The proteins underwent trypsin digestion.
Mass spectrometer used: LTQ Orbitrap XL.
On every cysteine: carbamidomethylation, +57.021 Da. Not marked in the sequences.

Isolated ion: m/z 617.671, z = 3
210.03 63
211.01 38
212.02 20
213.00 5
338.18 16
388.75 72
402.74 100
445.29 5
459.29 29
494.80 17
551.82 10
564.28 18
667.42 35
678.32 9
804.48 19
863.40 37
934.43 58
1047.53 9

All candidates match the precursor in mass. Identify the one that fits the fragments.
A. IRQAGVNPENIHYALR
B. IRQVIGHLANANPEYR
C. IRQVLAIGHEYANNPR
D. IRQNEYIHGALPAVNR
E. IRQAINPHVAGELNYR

Select B (IRQVIGHLANANPEYR). Matching b and y ions: 0 for A, 12 for B, 2 for C, 0 for D and 1 for E.

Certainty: confident, 99%
Matched peaks:
m/z 338.18: y2
m/z 564.28: y4
m/z 678.32: y5
m/z 863.40: y7
m/z 934.43: y8
m/z 1047.53: y9
m/z 667.42: b6
m/z 804.48: b7
m/z 402.74: b7(2+)
m/z 459.29: b8(2+)
m/z 494.80: b9(2+)
m/z 551.82: b10(2+)